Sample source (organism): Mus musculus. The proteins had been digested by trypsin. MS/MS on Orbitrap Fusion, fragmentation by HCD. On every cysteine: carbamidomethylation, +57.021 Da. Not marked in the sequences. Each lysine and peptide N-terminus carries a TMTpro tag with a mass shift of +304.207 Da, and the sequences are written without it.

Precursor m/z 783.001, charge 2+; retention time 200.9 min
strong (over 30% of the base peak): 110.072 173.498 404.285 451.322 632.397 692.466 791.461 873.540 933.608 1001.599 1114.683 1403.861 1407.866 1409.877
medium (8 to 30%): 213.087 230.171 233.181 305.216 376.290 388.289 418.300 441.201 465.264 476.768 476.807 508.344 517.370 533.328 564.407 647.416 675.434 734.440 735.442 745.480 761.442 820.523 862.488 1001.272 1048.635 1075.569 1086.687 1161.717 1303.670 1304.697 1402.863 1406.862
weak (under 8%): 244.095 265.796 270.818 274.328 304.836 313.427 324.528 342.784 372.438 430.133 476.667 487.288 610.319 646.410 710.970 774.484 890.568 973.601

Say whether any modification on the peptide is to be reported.
No modifications to list.

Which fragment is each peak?
305.216 whole tag, 376.290 a1, 404.285 b1, 451.322 y1, 517.370 b2, 564.407 y2, 632.397 b3, 675.434 y3-NH3, 692.466 y3, 745.480 b4, 774.484 prec-NH3++, 820.523 y4, 873.540 b5, 933.608 y5, 973.601 a6, 1001.599 b6, 1048.635 y6, 1086.687 a7, 1114.683 b7, 1161.717 y7

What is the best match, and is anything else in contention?
VLDLQQIK (prob. 99%)
Further peaks fit a co-eluting peptide: LDIDTPDIDIHGPEGK, charge 3, m/z 781.76; its peaks: 508.344 y2, 533.328 b2, 646.410 b3, 734.440 y4, 761.442 b4, 791.461 y5, 862.488 b5